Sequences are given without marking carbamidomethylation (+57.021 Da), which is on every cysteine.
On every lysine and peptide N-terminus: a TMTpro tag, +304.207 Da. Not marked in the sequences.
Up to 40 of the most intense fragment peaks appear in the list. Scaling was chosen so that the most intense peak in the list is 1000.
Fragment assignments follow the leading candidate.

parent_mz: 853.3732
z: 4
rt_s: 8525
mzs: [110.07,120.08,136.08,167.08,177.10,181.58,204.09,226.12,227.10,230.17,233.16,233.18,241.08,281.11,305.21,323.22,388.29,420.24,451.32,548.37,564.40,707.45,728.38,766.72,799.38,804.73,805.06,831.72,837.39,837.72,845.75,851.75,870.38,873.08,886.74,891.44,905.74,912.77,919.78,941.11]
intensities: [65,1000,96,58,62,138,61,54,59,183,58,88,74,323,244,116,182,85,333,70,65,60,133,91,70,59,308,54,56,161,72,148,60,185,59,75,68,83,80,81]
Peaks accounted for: 281.11 -> y2 +FD; 420.24 -> b1 +D; 707.45 -> b4 2+ +EKK; 870.38 -> b13 3+; 120.08 -> imm. F; 305.21 -> tag ion
Putative peptide: DEKKEES[Phospho]EES[Phospho]DDDM[Oxidation]GFGLFD
Match probability: 60%
Close rivals: none of these - 40%
Observed mass: 3409.464 Da

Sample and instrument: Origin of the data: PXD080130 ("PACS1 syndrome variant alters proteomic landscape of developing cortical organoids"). Origin (species): Homo sapiens. Sample conditions: material: cortical organoids. Proteins were subjected to digestion with trypsin. Spectra were acquired by HCD fragmentation; the instrument was Orbitrap Fusion Lumos.